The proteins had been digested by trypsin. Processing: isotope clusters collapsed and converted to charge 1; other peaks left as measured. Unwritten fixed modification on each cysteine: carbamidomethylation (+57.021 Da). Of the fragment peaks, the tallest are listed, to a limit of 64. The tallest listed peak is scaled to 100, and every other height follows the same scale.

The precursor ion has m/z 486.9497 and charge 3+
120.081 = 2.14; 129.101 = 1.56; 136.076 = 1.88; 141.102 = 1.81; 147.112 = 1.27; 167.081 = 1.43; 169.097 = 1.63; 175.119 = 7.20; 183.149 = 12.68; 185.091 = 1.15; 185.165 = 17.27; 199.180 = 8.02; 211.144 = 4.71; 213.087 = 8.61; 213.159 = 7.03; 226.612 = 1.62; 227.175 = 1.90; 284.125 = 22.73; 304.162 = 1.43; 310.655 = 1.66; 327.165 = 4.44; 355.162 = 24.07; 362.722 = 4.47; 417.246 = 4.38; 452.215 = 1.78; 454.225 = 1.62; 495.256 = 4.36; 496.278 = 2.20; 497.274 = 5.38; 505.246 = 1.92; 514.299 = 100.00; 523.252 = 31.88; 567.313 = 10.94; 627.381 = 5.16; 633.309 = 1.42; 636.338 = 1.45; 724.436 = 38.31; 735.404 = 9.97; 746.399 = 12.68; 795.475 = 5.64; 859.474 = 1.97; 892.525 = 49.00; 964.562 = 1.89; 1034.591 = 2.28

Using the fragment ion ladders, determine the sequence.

From precursor m/z 486.9497 and charge 3+, the neutral mass comes to 1457.827 Da.

y ladder as read from the C-terminus, with water plus a proton (19.018) as the base:
y1 175.119: +156.101 = R
y2 304.162: +129.043 = E
y3 417.246: +113.084 = L/I
y4 514.299: +97.053 = P
y5 627.381: +113.082 = L/I
y6 724.436: +97.055 = P
y7 795.475: +71.039 = A
y8 892.525: +97.050 = P
y10 1034.591: +142.066 = perhaps A + A
From the last y ion to the intact peptide (MH+): 424.24 = a gap, not read here

b ions, from the N-terminus, starting at a proton (1.007):
b2 213.159: +212.152 = maybe L/I + V; order not shown
b 496.278: +283.119 = maybe P + W; order not shown
b 567.313: +71.035 = A
b 735.404: +168.091 = maybe A + P; order not shown

The complement of y 1034.591 lies 212.09 from b 213.159: maybe D + P; order not shown
The complement of y 1034.591 lies 71.03 from b 496.278: A

Together the steps give (212.152 Da)(212.09 Da)AAPAPLPLER, with each open stretch written as its mass. Leu and Ile weigh the same, so both are written L.

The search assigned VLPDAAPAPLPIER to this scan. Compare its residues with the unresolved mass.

The gap of 212.152 is VL, calculated 212.152.
The gap of 212.09 is PD, calculated 212.080.
Whole peptide: calculated 1457.824 Da, measured 1457.827.

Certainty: 99%
Ion assignments: {"AP-CO internal": 141.102, "AP internal": 169.097, "y1": 175.119, "LP-CO internal": 183.149, "PD-CO internal": 185.091, "a2": 185.165, "LP internal": 211.144, "PD internal": 213.087, "b2": 213.159, "PDA internal": 284.125, "y2": 304.162, "PDAA internal": 355.162, "y6²⁺": 362.722, "y3": 417.246, "PDAAP internal": 452.215, "b5": 496.278, "y4-NH3": 497.274, "y4": 514.299, "PDAAPA internal": 523.252, "b6": 567.313, "y5": 627.381, "y6": 724.436, "b8": 735.404, "y7": 795.475, "y8": 892.525, "y10": 1034.591}